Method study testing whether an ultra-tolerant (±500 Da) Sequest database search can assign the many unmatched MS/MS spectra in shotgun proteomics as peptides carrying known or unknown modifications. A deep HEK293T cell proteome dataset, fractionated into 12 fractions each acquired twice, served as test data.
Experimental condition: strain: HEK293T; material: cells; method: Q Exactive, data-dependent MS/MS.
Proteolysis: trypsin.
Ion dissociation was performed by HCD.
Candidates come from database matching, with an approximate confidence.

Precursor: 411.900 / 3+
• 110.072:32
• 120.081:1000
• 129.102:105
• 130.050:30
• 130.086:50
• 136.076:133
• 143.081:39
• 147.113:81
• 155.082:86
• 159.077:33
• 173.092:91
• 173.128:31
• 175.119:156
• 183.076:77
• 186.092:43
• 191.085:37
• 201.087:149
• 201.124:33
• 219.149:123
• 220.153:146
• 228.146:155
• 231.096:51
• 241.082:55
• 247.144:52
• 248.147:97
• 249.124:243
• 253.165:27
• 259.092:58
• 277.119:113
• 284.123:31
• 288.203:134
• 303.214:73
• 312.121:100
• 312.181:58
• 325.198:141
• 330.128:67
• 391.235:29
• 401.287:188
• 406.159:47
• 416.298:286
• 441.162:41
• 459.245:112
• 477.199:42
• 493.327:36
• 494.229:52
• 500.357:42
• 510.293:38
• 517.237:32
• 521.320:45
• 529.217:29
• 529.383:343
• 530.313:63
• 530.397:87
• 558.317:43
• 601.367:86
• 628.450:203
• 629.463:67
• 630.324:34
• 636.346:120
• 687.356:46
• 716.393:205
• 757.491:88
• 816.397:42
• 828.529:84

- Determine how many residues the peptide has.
  The peptide is 10 residues long.

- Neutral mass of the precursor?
  Take the m/z, subtract 1.00728, multiply what remains by 3, and you get 1232.678 Da.

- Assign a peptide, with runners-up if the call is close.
  FEEAEVIIRK (almost certain)

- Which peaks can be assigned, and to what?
  y1: 147.11
y2: 303.21
y3: 416.30
y4: 529.38
y5: 628.45
y6: 757.49
y7: 828.53
b2: 277.12
b3: 406.16
b4: 477.20
y1-H2O: 129.10
y1-NH3: 130.09
a2: 249.12
internal EA-CO: 173.09
internal EA-H2O: 183.08
internal EA: 201.09
internal EE-CO: 231.10
internal EE-H2O: 241.08
internal EE: 259.09
internal EEA-H2O: 312.12
internal EEA: 330.13
imm. F: 120.08

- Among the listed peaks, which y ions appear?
  y1, y2, y3, y4, y5, y6 and y7.

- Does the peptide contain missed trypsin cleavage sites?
  1: after R9.